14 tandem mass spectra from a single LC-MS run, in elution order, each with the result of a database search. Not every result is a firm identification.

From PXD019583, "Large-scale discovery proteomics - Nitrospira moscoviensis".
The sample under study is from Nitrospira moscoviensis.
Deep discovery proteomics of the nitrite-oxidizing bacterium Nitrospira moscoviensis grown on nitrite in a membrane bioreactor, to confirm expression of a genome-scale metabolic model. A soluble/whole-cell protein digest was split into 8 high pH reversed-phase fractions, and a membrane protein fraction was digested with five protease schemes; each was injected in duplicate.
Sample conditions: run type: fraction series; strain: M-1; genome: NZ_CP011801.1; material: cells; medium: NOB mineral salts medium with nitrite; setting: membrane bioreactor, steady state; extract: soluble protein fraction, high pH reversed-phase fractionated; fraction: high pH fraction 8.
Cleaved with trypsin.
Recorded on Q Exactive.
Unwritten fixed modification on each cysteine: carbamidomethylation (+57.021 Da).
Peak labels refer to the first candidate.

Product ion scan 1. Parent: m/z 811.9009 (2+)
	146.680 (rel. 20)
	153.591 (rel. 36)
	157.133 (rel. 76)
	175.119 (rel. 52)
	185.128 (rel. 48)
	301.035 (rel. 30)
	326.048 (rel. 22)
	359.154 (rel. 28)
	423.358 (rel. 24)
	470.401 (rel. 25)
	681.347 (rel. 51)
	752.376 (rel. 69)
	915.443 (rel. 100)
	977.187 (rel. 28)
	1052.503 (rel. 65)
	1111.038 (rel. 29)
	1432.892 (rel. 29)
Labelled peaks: y1 at 175.119; y6 at 681.347; y7 at 752.376; y8 at 915.443; y9 at 1052.503; b2 at 185.128; a2 at 157.133
Best match: AIVDATHYASNPAHR
How sure: probable
Calculated monoisotopic mass: 1621.7961 Da; Bonds covered: 6 of 14; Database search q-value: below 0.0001; Stretches of unproven order: A1-I2, V3-T6, S10-H14

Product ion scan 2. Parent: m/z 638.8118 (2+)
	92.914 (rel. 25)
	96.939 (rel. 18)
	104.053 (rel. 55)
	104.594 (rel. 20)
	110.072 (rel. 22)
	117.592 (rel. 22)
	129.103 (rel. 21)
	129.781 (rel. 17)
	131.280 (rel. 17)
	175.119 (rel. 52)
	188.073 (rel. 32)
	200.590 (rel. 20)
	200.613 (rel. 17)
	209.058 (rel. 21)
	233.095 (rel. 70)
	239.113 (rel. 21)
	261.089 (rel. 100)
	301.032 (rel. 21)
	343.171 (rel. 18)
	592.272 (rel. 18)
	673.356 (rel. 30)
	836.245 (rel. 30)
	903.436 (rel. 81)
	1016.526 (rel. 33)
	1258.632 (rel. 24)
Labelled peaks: y1 at 175.119; y5 at 673.356; y7 at 903.436; y8 at 1016.526; b2 at 261.089; a2 at 233.095; imm(M) at 104.053
Best match: MELTEQQIER
How sure: probable
Calculated monoisotopic mass: 1275.6129 Da; Bonds covered: 4 of 9; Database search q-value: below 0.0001; Stretches of unproven order: M1-E2, T4-E5, Q6-E9

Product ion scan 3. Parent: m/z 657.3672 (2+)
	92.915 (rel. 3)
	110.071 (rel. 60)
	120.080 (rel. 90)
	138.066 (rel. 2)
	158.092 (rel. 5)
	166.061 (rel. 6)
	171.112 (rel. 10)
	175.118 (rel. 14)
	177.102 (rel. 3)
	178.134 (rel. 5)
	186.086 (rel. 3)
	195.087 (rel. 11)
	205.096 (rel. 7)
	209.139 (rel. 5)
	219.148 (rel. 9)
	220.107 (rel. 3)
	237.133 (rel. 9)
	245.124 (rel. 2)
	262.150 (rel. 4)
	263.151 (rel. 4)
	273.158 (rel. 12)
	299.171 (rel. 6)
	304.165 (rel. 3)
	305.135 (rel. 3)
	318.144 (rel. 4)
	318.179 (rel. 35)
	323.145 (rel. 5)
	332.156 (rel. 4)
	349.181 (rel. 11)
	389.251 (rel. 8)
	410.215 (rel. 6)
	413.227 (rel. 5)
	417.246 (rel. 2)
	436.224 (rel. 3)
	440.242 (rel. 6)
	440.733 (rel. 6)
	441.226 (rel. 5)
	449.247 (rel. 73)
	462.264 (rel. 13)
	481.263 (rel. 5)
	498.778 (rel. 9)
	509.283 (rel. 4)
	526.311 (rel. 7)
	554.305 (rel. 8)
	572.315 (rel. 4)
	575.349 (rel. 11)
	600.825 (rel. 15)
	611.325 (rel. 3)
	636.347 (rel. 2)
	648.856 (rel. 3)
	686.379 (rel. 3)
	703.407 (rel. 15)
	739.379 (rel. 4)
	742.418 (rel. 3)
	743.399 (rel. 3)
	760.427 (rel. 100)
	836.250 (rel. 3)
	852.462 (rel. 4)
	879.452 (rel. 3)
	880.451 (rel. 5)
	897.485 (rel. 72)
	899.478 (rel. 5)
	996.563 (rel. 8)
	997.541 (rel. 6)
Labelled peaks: y1 at 175.118; y2 at 304.165; y3 at 417.246; b8 at 897.485; b8^2 at 449.247; y1-NH3 at 158.092; y7-NH3^2 at 436.224; b8-NH3 at 880.451; b8-H2O^2 at 440.242; b8-NH3^2 at 440.733; precursor-NH3^2 at 648.856
Best match: RVGIVADWLER
How sure: unlikely

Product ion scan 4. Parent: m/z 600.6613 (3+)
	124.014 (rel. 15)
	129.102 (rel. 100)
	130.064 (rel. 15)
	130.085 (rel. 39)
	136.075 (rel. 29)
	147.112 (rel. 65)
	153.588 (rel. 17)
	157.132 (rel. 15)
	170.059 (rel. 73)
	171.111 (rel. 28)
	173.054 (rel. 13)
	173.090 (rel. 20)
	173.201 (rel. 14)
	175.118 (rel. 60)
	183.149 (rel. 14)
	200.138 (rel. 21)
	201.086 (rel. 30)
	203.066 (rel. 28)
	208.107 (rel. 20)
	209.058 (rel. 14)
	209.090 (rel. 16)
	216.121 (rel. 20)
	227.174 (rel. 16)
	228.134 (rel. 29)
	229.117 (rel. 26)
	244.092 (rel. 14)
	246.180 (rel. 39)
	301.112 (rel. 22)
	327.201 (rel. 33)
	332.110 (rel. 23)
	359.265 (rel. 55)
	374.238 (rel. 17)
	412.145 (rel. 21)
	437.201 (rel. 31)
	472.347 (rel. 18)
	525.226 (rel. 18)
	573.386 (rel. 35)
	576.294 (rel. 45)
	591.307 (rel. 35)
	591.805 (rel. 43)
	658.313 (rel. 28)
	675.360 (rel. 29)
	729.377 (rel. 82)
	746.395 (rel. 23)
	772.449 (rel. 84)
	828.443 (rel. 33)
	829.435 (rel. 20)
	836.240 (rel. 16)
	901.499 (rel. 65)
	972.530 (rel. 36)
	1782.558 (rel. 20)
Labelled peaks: y1 at 147.112; y2 at 246.180; y3 at 359.265; y4 at 472.347; y7 at 772.449; y8 at 901.499; y9 at 972.530; b7 at 729.377; b8 at 828.443; y1-H2O at 129.102; y1-NH3 at 130.085; int(GDQ) at 301.112; int(SDE) at 332.110
Best match: VKAVSDEVAEGDQILVK
How sure: confident
Calculated monoisotopic mass: 1798.9676 Da; Bonds covered: 8 of 16; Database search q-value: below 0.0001; Stretches of unproven order: V1-E7, G11-Q13

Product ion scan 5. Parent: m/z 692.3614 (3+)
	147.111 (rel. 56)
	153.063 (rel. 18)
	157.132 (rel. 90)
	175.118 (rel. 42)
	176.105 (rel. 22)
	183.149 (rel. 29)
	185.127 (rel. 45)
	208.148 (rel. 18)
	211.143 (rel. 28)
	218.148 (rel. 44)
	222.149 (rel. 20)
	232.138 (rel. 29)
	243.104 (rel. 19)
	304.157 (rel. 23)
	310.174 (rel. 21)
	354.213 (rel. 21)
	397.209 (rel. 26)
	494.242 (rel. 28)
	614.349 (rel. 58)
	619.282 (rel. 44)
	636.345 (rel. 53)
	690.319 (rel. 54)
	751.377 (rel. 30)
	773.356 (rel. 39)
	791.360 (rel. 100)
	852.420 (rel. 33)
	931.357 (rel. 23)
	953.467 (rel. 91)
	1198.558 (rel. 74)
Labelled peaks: y1 at 147.111; y2 at 218.148; y6 at 614.349; b5 at 619.282; b6 at 690.319; b7 at 791.360; b7-H2O at 773.356; b9-H2O^2 at 494.242; int(AGKP) at 354.213; int(PIAD) at 397.209
Best match: RDEFAATITAEAGKPIADAK
How sure: probable
Calculated monoisotopic mass: 2074.0695 Da; Bonds covered: 6 of 19; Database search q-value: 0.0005; Stretches of unproven order: R1-A5, I8-K14, P15-D18

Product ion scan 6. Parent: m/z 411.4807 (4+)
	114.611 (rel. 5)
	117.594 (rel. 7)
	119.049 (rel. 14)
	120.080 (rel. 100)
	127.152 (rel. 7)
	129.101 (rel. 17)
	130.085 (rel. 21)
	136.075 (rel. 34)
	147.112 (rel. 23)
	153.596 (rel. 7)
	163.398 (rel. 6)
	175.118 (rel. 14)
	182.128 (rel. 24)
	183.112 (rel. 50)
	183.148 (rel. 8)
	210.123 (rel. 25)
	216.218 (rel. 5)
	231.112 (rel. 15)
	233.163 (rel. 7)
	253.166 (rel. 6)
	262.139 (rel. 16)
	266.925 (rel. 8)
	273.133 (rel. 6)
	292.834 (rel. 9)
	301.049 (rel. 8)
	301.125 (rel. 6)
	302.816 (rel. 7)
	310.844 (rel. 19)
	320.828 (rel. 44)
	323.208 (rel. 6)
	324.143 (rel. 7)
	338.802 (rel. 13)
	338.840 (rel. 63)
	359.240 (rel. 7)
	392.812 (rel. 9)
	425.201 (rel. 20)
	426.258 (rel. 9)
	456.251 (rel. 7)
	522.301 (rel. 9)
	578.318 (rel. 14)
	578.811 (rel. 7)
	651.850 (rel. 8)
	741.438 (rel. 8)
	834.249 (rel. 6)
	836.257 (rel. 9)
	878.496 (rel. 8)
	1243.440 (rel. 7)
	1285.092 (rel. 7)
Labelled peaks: y1 at 147.112; y2 at 262.139; y3 at 425.201; y9^2 at 578.318; y10^2 at 651.850; y1-H2O at 129.101; y1-NH3 at 130.085; b2-H2O at 210.123; b3-H2O at 323.208; imm(F) at 120.080; imm(Y) at 136.075
Best match: QVIFNLRPLHYDK
How sure: probable
Calculated monoisotopic mass: 1641.8991 Da; Bonds covered: 5 of 12; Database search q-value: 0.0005; Stretches of unproven order: Q1-I3, N5-H10

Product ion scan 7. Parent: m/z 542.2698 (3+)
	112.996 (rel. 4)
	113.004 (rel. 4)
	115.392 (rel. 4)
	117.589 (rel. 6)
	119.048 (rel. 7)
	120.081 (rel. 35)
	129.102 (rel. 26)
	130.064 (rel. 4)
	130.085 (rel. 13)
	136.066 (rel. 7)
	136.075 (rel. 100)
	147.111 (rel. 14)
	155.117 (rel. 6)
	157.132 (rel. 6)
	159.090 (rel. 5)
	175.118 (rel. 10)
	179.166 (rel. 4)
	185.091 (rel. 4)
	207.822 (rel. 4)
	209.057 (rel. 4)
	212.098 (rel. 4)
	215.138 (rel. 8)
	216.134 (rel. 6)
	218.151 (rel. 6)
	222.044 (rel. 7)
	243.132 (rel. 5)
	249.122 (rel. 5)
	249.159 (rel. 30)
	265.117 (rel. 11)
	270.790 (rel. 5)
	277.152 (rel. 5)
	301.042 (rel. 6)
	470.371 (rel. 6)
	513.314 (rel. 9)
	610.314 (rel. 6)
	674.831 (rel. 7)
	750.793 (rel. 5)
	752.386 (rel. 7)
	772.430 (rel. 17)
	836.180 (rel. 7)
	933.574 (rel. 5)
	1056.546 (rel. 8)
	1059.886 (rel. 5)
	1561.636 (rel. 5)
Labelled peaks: y1 at 147.111; y2 at 218.151; y9 at 1056.546; y10^2 at 610.314; y11^2 at 674.831; b2 at 277.152; y1-H2O at 129.102; y1-NH3 at 130.085; a2 at 249.159; int(LE-CO) at 215.138; int(LE) at 243.132; imm(F) at 120.081; imm(Y) at 136.075
Best match: YLEYSGYRVEFAK
How sure: probable
Calculated monoisotopic mass: 1623.7933 Da; Bonds covered: 5 of 12; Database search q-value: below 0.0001; Stretches of unproven order: Y1-L2, S5-F11

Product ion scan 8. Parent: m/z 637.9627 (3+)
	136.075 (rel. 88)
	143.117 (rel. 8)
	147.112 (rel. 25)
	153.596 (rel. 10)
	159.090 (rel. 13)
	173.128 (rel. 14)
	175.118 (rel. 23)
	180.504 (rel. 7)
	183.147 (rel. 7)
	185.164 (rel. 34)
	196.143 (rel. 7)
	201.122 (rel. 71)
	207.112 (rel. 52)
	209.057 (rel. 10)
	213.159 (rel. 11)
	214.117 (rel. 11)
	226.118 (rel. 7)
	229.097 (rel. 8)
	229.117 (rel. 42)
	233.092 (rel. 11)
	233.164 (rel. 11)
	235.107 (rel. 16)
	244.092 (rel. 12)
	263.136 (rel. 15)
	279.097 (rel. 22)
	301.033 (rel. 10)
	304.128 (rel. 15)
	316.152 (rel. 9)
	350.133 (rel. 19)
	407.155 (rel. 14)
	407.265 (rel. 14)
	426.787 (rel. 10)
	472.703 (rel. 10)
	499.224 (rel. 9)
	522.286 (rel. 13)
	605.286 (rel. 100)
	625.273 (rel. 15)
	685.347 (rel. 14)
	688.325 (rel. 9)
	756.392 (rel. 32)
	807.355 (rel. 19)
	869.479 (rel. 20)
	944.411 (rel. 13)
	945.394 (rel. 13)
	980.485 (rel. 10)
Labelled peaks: y1 at 175.118; y5 at 605.286; y7 at 807.355; y8 at 944.411; y8^2 at 472.703; y11^2 at 625.273; b2 at 229.117; b3 at 316.152; y9-H2O^2 at 499.224; a2 at 201.122
Best match: VESFSISFAHSDPMMAR
How sure: probable
Calculated monoisotopic mass: 1910.8655 Da; Bonds covered: 7 of 16; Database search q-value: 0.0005; Stretches of unproven order: V1-E2, F4-I6, S7-A9, S11-D12, P13-A16

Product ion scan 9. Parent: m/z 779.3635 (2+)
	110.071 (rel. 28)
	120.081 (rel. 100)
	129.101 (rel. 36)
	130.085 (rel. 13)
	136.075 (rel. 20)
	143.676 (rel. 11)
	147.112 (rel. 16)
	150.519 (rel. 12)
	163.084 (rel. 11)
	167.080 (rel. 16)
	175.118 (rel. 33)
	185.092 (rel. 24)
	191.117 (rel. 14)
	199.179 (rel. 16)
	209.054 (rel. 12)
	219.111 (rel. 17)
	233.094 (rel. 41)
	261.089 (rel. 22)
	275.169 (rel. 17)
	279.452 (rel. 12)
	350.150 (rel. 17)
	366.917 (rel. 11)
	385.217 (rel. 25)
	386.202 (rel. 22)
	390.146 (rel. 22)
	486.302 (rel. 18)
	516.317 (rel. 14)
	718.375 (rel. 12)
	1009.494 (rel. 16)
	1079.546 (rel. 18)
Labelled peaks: y1 at 147.112; y2 at 275.169; y4 at 516.317; y9 at 1079.546; b2 at 261.089; y1-H2O at 129.101; y1-NH3 at 130.085; y3-H2O at 385.217; y3-NH3 at 386.202; b3-H2O at 390.146; a2 at 233.094; int(FA-CO) at 191.117; int(FA) at 219.111; int(MFA) at 350.150; imm(F) at 120.081
Best match: EMFAATFDELQQK
How sure: probable
Calculated monoisotopic mass: 1556.7181 Da; Bonds covered: 5 of 12; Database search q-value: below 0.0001; Stretches of unproven order: E1-M2, F3-A4, A5-E9, L10-Q11

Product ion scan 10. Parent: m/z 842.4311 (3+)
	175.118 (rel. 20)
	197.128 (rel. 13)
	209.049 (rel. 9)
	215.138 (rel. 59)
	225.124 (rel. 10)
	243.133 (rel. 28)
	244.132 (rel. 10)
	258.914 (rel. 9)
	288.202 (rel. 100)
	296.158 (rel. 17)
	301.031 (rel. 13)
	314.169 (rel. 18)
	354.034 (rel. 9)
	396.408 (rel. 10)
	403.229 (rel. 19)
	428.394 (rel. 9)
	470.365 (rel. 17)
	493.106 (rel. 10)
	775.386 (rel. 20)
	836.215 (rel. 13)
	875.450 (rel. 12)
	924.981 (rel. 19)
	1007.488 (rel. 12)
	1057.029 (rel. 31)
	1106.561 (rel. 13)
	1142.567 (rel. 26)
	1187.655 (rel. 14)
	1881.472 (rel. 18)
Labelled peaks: y1 at 175.118; y2 at 288.202; y3 at 403.229; y6 at 775.386; y15^2 at 924.981; y17^2 at 1057.029; y18^2 at 1106.561; b2 at 243.133; b3 at 314.169; b2-H2O at 225.124; b3-H2O at 296.158; a2 at 215.138
Best match: ELAVTYLDRYDLAQVKEDDLR
How sure: probable
Calculated monoisotopic mass: 2524.2809 Da; Bonds covered: 8 of 20; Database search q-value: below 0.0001; Stretches of unproven order: E1-L2, T5-Y6, L7-V15, K16-D18

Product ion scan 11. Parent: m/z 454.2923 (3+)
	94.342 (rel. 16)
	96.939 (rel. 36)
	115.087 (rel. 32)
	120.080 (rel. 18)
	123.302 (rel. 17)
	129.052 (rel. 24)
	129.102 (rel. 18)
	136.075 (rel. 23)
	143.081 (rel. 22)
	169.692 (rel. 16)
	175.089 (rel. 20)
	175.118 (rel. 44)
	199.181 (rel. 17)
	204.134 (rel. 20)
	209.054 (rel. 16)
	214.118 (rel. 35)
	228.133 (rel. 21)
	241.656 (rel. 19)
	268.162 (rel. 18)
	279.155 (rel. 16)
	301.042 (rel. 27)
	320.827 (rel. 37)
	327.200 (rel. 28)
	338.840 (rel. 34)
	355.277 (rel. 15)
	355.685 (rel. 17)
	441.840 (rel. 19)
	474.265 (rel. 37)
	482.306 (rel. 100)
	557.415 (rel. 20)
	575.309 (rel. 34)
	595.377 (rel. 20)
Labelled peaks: y1 at 175.118; y4 at 482.306; y4^2 at 241.656; b2 at 228.133; b3 at 327.200
Best match: LNVVQIVIPPLR
How sure: probable
Calculated monoisotopic mass: 1359.8602 Da; Bonds covered: 4 of 11; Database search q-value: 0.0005; Stretches of unproven order: L1-N2, V4-I8, P9-L11

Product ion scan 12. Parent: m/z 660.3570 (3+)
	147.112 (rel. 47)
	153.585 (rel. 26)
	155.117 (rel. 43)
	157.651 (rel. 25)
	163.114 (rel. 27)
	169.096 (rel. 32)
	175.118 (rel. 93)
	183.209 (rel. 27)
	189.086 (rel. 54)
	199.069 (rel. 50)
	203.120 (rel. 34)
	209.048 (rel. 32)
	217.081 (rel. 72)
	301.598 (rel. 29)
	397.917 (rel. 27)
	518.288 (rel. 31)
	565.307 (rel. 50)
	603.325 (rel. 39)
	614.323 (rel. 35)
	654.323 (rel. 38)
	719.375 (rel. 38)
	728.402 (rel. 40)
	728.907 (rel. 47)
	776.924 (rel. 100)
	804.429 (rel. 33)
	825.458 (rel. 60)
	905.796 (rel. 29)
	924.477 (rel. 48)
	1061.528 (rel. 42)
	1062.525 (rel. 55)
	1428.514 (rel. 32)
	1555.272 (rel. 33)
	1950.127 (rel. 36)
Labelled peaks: y1 at 175.118; y8 at 924.477; y9 at 1061.528; y13^2 at 728.402; y14^2 at 776.924; y15^2 at 825.458; b2 at 217.081; b2-H2O at 199.069; a2 at 189.086; int(PA) at 169.096; y13^2+i at 728.907; y9+i at 1062.525
Best match: DTLPPPALLHSDLSLSFR
How sure: probable
Calculated monoisotopic mass: 1978.0524 Da; Bonds covered: 7 of 17; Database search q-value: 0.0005; Stretches of unproven order: D1-T2, P6-L9, S11-F17

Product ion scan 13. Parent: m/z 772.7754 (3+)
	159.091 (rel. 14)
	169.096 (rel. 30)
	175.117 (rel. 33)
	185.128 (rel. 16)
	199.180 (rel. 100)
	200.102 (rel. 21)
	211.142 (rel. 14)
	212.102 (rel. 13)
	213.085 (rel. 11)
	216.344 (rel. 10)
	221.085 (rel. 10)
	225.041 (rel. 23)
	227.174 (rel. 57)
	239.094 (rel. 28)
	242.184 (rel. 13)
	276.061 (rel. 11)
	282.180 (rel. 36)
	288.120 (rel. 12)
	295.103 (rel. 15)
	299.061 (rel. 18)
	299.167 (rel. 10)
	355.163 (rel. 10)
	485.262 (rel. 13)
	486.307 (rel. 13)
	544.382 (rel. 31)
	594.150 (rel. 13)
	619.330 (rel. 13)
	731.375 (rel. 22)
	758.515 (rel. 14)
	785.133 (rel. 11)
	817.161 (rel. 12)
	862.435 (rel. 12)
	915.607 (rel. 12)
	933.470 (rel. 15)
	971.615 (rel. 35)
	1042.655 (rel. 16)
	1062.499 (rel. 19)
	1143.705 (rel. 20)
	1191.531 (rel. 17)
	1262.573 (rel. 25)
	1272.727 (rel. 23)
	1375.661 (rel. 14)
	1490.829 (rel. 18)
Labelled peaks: y5 at 544.382; y7 at 758.515; y10 at 971.615; y10^2 at 486.307; y11 at 1042.655; y12 at 1143.705; y13 at 1272.727; y15 at 1490.829; b2 at 227.174; a2 at 199.180
Best match: LLAQTEGIFAETAGGVTIGVLKK
How sure: probable
Calculated monoisotopic mass: 2315.3100 Da; Bonds covered: 8 of 22; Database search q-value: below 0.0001; Stretches of unproven order: A3-I8, F9-A10, G14-V16, T17-I18, G19-K23

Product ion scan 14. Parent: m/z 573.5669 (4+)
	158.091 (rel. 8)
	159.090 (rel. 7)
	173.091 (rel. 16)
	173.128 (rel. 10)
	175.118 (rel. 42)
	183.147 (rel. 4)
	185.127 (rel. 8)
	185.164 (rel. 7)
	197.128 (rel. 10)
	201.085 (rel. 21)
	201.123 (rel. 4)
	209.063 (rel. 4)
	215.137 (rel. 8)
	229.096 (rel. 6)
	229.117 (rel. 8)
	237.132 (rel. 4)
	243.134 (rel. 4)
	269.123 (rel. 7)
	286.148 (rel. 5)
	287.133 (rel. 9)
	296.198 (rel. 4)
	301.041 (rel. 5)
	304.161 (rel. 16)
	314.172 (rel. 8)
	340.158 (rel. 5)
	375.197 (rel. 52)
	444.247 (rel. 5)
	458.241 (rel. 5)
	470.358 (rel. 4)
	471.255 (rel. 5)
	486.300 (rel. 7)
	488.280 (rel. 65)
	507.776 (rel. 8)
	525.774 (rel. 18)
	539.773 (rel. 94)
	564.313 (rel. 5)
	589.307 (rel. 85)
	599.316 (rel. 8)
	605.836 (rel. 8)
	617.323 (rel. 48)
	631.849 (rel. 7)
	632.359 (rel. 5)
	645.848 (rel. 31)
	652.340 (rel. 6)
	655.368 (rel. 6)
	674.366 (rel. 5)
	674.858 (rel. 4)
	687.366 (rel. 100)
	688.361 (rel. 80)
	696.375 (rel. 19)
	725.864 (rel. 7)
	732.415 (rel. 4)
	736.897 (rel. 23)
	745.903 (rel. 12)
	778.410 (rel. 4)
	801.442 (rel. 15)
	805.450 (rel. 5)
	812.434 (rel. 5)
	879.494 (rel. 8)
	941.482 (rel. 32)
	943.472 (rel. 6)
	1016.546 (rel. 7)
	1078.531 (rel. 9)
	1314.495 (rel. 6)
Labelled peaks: y1 at 175.118; y2 at 304.161; y3 at 375.197; y4 at 488.280; y5 at 617.323; y6 at 688.361; y7 at 801.442; b8 at 812.434; b9 at 941.482; b10 at 1078.531; b10^2 at 539.773; b11^2 at 589.307; b12^2 at 645.848; b13^2 at 696.375; b14^2 at 745.903; y1-NH3 at 158.091; y2-H2O at 286.148; y2-NH3 at 287.133; y5-H2O at 599.316; b13-H2O^2 at 687.366; b14-H2O^2 at 736.897; int(AE-CO) at 173.091; int(TV-CO) at 173.128; int(LA) at 185.127; int(IT-H2O) at 197.128; int(AE) at 201.085; int(TV) at 201.123; int(IT) at 215.137; int(HV) at 237.132; int(LE) at 243.134; int(LAE) at 314.172
Best match: YPRPAGGLEHVITVLAELAER
How sure: confident
Calculated monoisotopic mass: 2290.2434 Da; Bonds covered: 13 of 20; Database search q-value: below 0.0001; Stretches of unproven order: Y1-L8